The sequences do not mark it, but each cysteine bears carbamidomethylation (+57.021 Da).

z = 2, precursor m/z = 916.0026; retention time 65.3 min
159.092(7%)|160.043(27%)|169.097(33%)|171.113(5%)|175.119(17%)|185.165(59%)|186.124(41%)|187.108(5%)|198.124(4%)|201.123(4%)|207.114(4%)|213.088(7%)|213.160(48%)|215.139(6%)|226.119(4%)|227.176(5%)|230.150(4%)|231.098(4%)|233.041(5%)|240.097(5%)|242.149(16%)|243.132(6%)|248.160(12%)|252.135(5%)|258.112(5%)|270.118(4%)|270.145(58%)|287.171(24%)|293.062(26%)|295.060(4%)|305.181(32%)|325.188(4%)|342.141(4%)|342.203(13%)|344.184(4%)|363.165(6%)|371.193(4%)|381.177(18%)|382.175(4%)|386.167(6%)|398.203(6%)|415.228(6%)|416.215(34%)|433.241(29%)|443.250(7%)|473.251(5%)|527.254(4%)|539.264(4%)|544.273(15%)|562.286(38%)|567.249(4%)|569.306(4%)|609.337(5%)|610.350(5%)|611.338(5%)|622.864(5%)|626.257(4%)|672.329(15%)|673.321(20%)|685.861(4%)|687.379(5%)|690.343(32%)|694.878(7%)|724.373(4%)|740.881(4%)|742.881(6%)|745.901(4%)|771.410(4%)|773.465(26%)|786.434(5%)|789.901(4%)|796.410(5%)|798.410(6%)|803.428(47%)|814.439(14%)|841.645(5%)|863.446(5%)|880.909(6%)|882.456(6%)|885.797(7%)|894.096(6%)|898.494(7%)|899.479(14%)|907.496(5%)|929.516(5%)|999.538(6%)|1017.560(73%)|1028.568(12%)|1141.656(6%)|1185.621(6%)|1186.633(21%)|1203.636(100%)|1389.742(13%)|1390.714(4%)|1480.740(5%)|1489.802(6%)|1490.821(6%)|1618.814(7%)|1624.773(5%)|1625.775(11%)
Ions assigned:
* 159.092 = imm(W)
* 213.088 = internal ET-H2O
* 215.139 = internal TL
* 227.176 = b2+
* 231.098 = internal ET
* 242.149 = internal LQ
* 243.132 = internal LE
* 287.171 = y3-H2O+
* 305.181 = y3+
* 344.184 = internal LET
* 371.193 = internal LQE
* 386.167 = internal QEQ
* 415.228 = y4-H2O+
* 416.215 = y4-NH3+
* 433.241 = y4+
* 544.273 = y5-H2O+
* 562.286 = y5+
* 610.350 = b5-H2O+
* 611.338 = b5-NH3+
* 672.329 = y6-H2O+
* 673.321 = y6-NH3+
* 690.343 = y6+
* 803.428 = y7+
* 814.439 = b6+
* 898.494 = y8-H2O+
* 899.479 = y8-NH3+
* 907.496 = parent-NH3++
* 999.538 = y9-H2O+
* 1017.560 = y9+
* 1028.568 = b8+
* 1141.656 = b9+
* 1185.621 = y10-H2O+
* 1203.636 = y10+
Call: LLETK(carb)WTLLQEQKSA
Match confidence: 80%
Lower-ranked matches: (carb)-LLETKWTLLQEQKSA (20%)
The site of the modification is ambiguous.
Protein's organism: Homo sapiens

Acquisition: The biological source of the sample is Homo sapiens. Dissociation method: HCD.